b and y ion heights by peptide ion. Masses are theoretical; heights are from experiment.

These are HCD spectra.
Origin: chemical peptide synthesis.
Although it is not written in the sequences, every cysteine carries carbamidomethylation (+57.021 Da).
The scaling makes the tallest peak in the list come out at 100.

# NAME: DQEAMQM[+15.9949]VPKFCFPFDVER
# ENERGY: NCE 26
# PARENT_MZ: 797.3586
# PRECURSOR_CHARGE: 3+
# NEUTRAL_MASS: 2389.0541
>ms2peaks
175.119: 16% "y1+"; 244.093: 60% "b2+"; 304.162: 4% "y2+"; 373.135: 27% "b3+"; 381.693: 8% "y6++"; 403.230: 8% "y3+";
444.173: 16% "b4+"; 721.350: 100% "y11++"; 762.378: 44% "y6+"; 770.884: 30% "y12++"; 844.402: 6% "y13++"; 908.431: 17% "y14++";
909.446: 25% "y7+"; 949.375: 6% "b8+"; 973.952: 44% "y15++"; 1009.470: 52% "y16++"; 1069.477: 5% "y8+"; 1073.992: 76% "y17++";
1216.546: 7% "y9+"

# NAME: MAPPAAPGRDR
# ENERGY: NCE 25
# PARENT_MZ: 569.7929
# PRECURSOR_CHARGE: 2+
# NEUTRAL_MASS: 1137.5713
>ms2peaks
175.119: 11% "y1+"; 203.085: 3% "b2+"; 290.146: 1% "y2+"; 300.138: 1% "b3+"; 336.183: 1% "y6++"; 397.190: 1% "b4+";
420.228: 2% "y8++"; 468.228: 1% "b5+"; 468.754: 100% "y9++"; 504.273: 6% "y10++"; 539.265: 3% "b6+"; 600.321: 4% "y5+";
671.358: 1% "y6+"; 693.339: 1% "b8+"; 742.395: 1% "y7+"; 839.448: 5% "y8+"; 936.501: 2% "y9+"; 964.467: 9% "b10+"

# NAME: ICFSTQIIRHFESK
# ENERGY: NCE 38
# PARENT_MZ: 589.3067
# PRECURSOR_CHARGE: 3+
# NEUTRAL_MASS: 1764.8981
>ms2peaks
147.113: 89% "y1+"; 234.145: 100% "y2+"; 274.122: 55% "b2+"; 363.187: 22% "y3+"; 510.256: 31% "y4+"; 579.325: 13% "y9++";
629.849: 23% "y10++"; 647.315: 27% "y5+"; 673.365: 46% "y11++"; 746.899: 66% "y12++"; 803.416: 47% "y6+"; 826.914: 38% "y13++";
916.500: 64% "y7+"; 1029.584: 50% "y8+"; 1157.643: 26% "y9+"; 1258.690: 20% "y10+"; 1345.722: 42% "y11+"

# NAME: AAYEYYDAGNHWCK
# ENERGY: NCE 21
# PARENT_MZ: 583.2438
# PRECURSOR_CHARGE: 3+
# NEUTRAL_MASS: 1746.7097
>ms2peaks
143.081: 22% "b2+"; 147.113: 7% "y1+"; 306.145: 13% "b3+"; 307.143: 4% "y2+"; 435.187: 8% "b4+"; 436.695: 11% "y7++";
493.223: 3% "y3+"; 494.209: 7% "y8++"; 575.740: 26% "y9++"; 657.272: 77% "y10++"; 721.793: 65% "y11++"; 801.346: 5% "y6+";
803.325: 100% "y12++"; 838.844: 16% "y13++"; 872.383: 4% "y7+"

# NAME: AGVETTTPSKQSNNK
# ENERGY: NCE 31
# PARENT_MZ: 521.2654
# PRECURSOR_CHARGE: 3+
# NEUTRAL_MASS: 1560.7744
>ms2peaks
129.066: 6% "b2+"; 147.113: 2% "y1+"; 228.134: 12% "b3+"; 261.156: 3% "y2+"; 357.177: 4% "b4+"; 359.696: 1% "y6++";
375.199: 1% "y3+"; 403.212: 1% "y7++"; 451.738: 26% "y8++"; 458.225: 1% "b5+"; 462.231: 4% "y4+"; 502.262: 14% "y9++";
552.786: 13% "y10++"; 590.289: 4% "y5+"; 594.299: 4% "b12++"; 603.310: 66% "y11++"; 651.320: 1% "b13++"; 660.320: 1% "b7+";
667.831: 100% "y12++"; 717.365: 13% "y13++"; 718.384: 4% "y6+"; 745.876: 28% "y14++"; 805.416: 3% "y7+"; 902.469: 27% "y8+";
1003.517: 4% "y9+"; 1104.564: 2% "y10+"; 1205.612: 1% "y11+"

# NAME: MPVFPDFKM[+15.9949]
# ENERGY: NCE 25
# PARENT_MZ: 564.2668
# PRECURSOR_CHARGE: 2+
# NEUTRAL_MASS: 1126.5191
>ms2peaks
166.053: 18% "y1+"; 229.101: 14% "b2+"; 294.148: 6% "y2+"; 327.152: 5% "y5++"; 328.169: 50% "b3+"; 400.686: 3% "y6++";
441.217: 24% "y3+"; 450.220: 2% "y7++"; 475.237: 29% "b4+"; 481.744: 1% "b8++"; 498.747: 100% "y8++"; 556.244: 6% "y4+";
572.290: 1% "b5+"; 653.296: 100% "y5+"; 687.317: 15% "b6+"; 800.365: 58% "y6+"; 834.385: 7% "b7+"; 899.433: 30% "y7+";
962.480: 11% "b8+"; 996.486: 27% "y8+"

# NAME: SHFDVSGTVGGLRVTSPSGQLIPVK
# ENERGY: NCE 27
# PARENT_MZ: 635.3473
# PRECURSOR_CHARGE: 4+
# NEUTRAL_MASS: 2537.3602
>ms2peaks
147.113: 10% "y1+"; 225.098: 14% "b2+"; 246.181: 3% "y2+"; 343.234: 55% "y3+"; 349.234: 2% "y6++"; 372.167: 5% "b3+";
416.185: 11% "b8++"; 456.318: 17% "y4+"; 461.277: 1% "y13+++"; 465.719: 3% "b9++"; 469.787: 29% "y9++"; 487.194: 5% "b4+";
494.230: 3% "b10++"; 513.303: 3% "y10++"; 569.402: 18% "y5+"; 579.283: 2% "b12++"; 586.262: 13% "b5+"; 614.643: 4% "b19+++";
657.329: 4% "b20+++"; 657.333: 4% "b13++"; 673.294: 6% "b6+"; 691.412: 4% "y13++"; 697.461: 6% "y6+"; 706.868: 3% "b14++";
730.315: 9% "b7+"; 754.482: 10% "y7+"; 757.392: 15% "b15++"; 776.464: 18% "y15++"; 800.908: 28% "b16++"; 804.975: 100% "y16++";
831.363: 29% "b8+"; 841.514: 9% "y8+"; 854.509: 14% "y17++"; 892.950: 7% "b18++"; 921.461: 3% "b19++"; 938.567: 6% "y9+";
985.490: 8% "b20++"; 1025.599: 2% "y10+"; 1042.032: 3% "b21++"

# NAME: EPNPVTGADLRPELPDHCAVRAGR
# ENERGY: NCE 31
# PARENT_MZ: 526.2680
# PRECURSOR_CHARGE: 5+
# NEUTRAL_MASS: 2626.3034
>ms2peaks
175.119: 14% "y1+"; 227.103: 12% "b2+"; 232.140: 4% "y2+"; 303.178: 4% "y3+"; 309.496: 9% "y8+++"; 341.146: 4% "b3+";
380.189: 32% "y10+++"; 395.211: 13% "y7++"; 417.884: 9% "y11+++"; 463.741: 71% "y8++"; 521.254: 15% "y9++"; 545.283: 4% "y14+++";
569.780: 37% "y10++"; 582.978: 65% "y15+++"; 621.320: 28% "y16+++"; 624.323: 5% "b12++"; 626.322: 10% "y11++"; 644.999: 32% "y17+++";
664.006: 78% "y18+++"; 697.689: 100% "y19+++"; 730.711: 17% "y20+++"; 739.370: 9% "y13++"

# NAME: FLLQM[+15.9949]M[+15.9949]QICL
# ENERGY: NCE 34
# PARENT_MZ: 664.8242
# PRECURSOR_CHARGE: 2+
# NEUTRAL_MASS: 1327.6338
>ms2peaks
132.102: 15% "y1+"; 261.160: 41% "b2+"; 292.133: 100% "y2+"; 374.244: 8% "b3+"; 405.217: 4% "y3+"; 502.302: 7% "b4+";
649.338: 21% "b5+"; 796.373: 15% "b6+"; 924.432: 28% "b7+"; 1037.516: 7% "b8+"

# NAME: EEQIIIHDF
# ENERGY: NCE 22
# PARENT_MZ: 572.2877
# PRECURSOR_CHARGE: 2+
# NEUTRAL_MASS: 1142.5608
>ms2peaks
166.086: 17% "y1+"; 259.092: 10% "b2+"; 387.151: 15% "b3+"; 418.172: 29% "y3+"; 443.245: 11% "y7++"; 500.235: 6% "b4+";
531.256: 51% "y4+"; 613.319: 7% "b5+"; 644.340: 100% "y5+"; 757.424: 33% "y6+"; 885.483: 17% "y7+"

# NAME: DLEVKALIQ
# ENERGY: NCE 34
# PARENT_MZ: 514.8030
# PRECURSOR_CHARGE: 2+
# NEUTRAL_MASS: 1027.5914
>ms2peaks
147.076: 100% "y1+"; 229.118: 87% "b2+"; 260.160: 20% "y2+"; 358.161: 70% "b3+"; 444.282: 2% "y4+"; 457.229: 22% "b4+";
457.289: 2% "y8++"; 572.377: 26% "y5+"; 585.324: 9% "b5+"; 656.361: 47% "b6+"; 671.445: 28% "y6+"; 769.445: 80% "b7+";
800.488: 28% "y7+"; 882.529: 17% "b8+"

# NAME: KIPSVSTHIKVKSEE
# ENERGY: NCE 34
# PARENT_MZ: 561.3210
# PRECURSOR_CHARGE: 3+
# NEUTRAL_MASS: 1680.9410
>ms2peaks
148.060: 25% "y1+"; 242.186: 21% "b2+"; 277.103: 2% "y2+"; 339.239: 1% "b3+"; 360.200: 1% "y6++"; 364.135: 6% "y3+";
416.742: 1% "y7++"; 425.743: 3% "b8++"; 482.285: 1% "b9++"; 485.272: 4% "y8++"; 492.230: 15% "y4+"; 535.796: 2% "y9++";
579.312: 7% "y10++"; 591.298: 10% "y5+"; 628.846: 10% "y11++"; 672.362: 19% "y12++"; 719.393: 15% "y6+"; 720.888: 100% "y13++";
777.430: 4% "y14++"; 832.477: 8% "y7+"; 850.478: 3% "b8+"; 969.536: 5% "y8+"; 1070.584: 3% "y9+"; 1157.616: 4% "y10+";
1256.684: 1% "y11+"; 1343.717: 1% "y12+"